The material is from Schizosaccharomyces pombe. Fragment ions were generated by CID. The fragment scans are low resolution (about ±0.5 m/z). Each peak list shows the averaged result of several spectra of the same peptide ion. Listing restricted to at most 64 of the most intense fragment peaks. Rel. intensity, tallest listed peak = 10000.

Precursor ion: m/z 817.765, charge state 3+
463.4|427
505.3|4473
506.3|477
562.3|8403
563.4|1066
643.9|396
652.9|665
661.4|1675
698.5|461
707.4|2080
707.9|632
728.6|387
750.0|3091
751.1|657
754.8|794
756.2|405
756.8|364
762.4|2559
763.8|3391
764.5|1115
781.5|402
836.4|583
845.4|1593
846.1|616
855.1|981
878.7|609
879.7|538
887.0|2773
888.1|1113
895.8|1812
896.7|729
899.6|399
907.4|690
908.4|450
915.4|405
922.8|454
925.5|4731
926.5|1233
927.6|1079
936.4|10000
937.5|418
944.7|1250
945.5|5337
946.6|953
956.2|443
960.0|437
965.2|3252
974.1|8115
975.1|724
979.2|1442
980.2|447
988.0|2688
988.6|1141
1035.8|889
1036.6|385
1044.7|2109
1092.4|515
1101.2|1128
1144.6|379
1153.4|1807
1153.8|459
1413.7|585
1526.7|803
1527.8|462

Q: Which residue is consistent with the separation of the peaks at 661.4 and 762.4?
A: Peak-to-peak difference 101.0; matches threonine (T), residue mass 101.0.

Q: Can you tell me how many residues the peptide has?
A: Its length is 21 residues.

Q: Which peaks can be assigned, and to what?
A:
505.3  y4
562.3  y5
661.4  y6
762.4  y7
925.5  y8
463.4  y8^2+
652.9  y11^2+
944.7  y16^2+
988.0  y17^2+
1044.7  y18^2+
1101.2  y19^2+
1413.7  b12
707.4  b12^2+
1526.7  b13
845.4  b14^2+
895.8  b15^2+
945.5  b16^2+
974.1  b17^2+
1153.4  b20^2+
907.4  y8-18
643.9  y11-18^2+
979.2  y17-18^2+
1035.8  y18-18^2+
698.5  b12-18^2+
887.0  b15-18^2+
965.2  b17-18^2+
763.8  b13^2+ or y20^3+
506.3  y4 iso1
563.4  y5 iso1
908.4  y8-18 iso1
926.5  y8 iso1
1527.8  b13 iso1

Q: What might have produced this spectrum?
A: YSILSIEDLIHEIYTVGPNFK - 0.99

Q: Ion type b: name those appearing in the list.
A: b12, b13, b14, b15, b16, b17 and b20.